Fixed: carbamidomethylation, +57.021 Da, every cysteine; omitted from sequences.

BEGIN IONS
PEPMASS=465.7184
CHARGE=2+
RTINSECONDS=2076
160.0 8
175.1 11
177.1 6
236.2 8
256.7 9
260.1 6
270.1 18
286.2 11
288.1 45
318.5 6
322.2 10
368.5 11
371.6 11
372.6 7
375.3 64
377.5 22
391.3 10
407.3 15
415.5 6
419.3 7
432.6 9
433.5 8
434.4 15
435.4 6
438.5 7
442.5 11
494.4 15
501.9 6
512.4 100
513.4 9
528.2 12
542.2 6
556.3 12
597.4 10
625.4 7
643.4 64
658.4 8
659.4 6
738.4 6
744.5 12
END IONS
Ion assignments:
| m/z | ion |
|---|---|
| 512.4 | y4 |
| 643.4 | y5 |
| 375.3 | y3 |
| 288.1 | b2 or y2 |
| 494.4 | y4-18 |
| 556.3 | b4 |
| 175.1 | y1 |
| 391.3 | a3 |
| 322.2 | y5^2 or b5^2 |
| 513.4 | y4 isotope |
| 256.7 | y4^2 |
| 160.0 | b1 |
| 419.3 | b3 |
| 738.4 | b6-18 |
| 260.1 | a2 |
Possible identities:
* [+27.9949]-MQMHSLR | 90%
Modifications: formylation on the N-terminus | Molecular formula: C37H63N13O11S2 | Monoisotopic mass: 929.4211 Da | Measured neutral mass: 929.422 Da | Order not shown by the fragments: S5-L6

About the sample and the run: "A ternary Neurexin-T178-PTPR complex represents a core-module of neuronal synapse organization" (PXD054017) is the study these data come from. The study covers Mus musculus and Rattus norvegicus. Sample conditions: material: brain membrane fraction; treatment: affinity purification with anti-NRX1-3; method: Orbitrap Elite, CID top10. Peptides were produced with trypsin as the protease. Fragmentation mode: CID. Fragment m/z values are accurate only to about 0.5.